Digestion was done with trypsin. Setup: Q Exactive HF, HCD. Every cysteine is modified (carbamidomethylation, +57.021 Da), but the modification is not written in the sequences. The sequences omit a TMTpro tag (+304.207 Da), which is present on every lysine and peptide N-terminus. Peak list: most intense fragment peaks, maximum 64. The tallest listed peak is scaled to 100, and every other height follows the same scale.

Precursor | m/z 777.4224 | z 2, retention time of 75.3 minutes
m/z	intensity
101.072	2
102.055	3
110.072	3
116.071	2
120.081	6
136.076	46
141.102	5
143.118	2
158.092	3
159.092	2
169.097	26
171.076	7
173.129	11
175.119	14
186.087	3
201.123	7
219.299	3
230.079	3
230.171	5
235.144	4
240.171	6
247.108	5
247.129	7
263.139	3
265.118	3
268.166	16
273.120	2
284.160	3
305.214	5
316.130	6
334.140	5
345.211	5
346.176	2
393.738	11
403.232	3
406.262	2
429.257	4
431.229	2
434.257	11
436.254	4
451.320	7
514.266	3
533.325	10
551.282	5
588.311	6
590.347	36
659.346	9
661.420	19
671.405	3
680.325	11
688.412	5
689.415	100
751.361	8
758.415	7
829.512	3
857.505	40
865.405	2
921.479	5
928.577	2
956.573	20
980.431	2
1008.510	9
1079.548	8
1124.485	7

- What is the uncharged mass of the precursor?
  By the relation M = (m/z − 1.00728) × 2, M is 1552.830 Da.

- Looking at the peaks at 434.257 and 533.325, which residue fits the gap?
  The spacing of 99.068 matches valine (V), whose residue mass is 99.068.

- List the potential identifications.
  1. EVGVPAVYTSLD | 99%

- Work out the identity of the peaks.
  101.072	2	?
102.055	3	imm. E
110.072	3	?
116.071	2	?
120.081	6	?
136.076	46	imm. Y
141.102	5	int(PA-CO)
143.118	2	?
158.092	3	?
159.092	2	?
169.097	26	int(PA)
171.076	7	?
173.129	11	int(SL-CO)
175.119	14	?
186.087	3	?
201.123	7	int(SL)
219.299	3	?
230.079	3	?
230.171	5	?
235.144	4	int(VY-CO)
240.171	6	?
247.108	5	int(YT-H2O)
247.129	7	y2+
263.139	3	int(VY)
265.118	3	int(YT)
268.166	16	int(VPA)
273.120	2	?
284.160	3	?
305.214	5	intact tag
316.130	6	?
334.140	5	?
345.211	5	?
346.176	2	?
393.738	11	?
403.232	3	?
406.262	2	a1+
429.257	4	?
431.229	2	int(PAVY)
434.257	11	b1+
436.254	4	?
451.320	7	?
514.266	3	?
533.325	10	b2+
551.282	5	?
588.311	6	?
590.347	36	b3+
659.346	9	?
661.420	19	a4+
671.405	3	b4-H2O+
680.325	11	?
688.412	5	?
689.415	100	b4+
751.361	8	?
758.415	7	?
829.512	3	a6+
857.505	40	b6+
865.405	2	?
921.479	5	?
928.577	2	a7+
956.573	20	b7+
980.431	2	?
1008.510	9	?
1079.548	8	?
1124.485	7	?

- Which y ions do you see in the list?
  y2.